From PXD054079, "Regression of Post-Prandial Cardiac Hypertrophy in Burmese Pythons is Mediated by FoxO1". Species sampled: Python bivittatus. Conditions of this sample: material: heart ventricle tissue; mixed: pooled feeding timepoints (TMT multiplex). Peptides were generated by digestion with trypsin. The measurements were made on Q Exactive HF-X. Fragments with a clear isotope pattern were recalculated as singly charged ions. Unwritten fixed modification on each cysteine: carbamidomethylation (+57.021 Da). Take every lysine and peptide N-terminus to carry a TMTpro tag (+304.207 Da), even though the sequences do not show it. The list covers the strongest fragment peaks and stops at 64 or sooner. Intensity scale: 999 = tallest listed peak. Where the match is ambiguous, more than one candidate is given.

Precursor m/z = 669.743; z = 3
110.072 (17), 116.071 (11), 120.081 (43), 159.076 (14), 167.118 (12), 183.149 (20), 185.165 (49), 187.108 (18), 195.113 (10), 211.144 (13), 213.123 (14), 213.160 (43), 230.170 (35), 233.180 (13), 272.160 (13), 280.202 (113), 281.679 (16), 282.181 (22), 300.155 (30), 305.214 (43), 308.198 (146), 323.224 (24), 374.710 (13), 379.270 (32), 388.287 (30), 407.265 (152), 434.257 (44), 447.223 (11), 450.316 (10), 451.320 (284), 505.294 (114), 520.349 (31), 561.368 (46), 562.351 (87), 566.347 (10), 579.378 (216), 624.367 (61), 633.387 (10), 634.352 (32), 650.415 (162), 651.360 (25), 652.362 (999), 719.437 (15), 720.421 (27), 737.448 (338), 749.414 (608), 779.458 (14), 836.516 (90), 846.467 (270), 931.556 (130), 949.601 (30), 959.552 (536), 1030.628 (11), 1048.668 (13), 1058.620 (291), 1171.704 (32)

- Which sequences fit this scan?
  * EAFPPIVLVSAQK (prob. 99%)

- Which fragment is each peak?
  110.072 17 ?
116.071 11 ?
120.081 43 imm(F)
159.076 14 int(SA)
167.118 12 int(PP-CO)
183.149 20 int(PI-CO)
185.165 49 int(IV-CO)
187.108 18 int(VS)
195.113 10 int(PP)
211.144 13 int(PI)
213.123 14 ?
213.160 43 int(IV)
230.170 35 ?
233.180 13 ?
272.160 13 ?
280.202 113 ?
281.679 16 y_2-NH3++
282.181 22 ?
300.155 30 ?
305.214 43 whole tag
308.198 146 int(PPI)
323.224 24 ?
374.710 13 ?
379.270 32 ?
388.287 30 ?
407.265 152 int(PPIV)
434.257 44 b_1
447.223 11 ?
450.316 10 ?
451.320 284 y_1
505.294 114 b_2
520.349 31 int(PPIVL)
561.368 46 y_2-H2O
562.351 87 y_2-NH3
566.347 10 ?
579.378 216 y_2
624.367 61 a_3
633.387 10 y_3-NH3
634.352 32 b_3-H2O
650.415 162 y_3
651.360 25 ?
652.362 999 b_3
719.437 15 y_4-H2O
720.421 27 y_4-NH3
737.448 338 y_4
749.414 608 b_4
779.458 14 ?
836.516 90 y_5
846.467 270 b_5
931.556 130 a_6
949.601 30 y_6
959.552 536 b_6
1030.628 11 a_7
1048.668 13 y_7
1058.620 291 b_7
1171.704 32 b_8

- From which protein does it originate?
  NADH dehydrogenase [ubiquinone] 1 alpha subcomplex subunit 7 (NDUFA7, A0A9F2RB79), residues 62 to 74.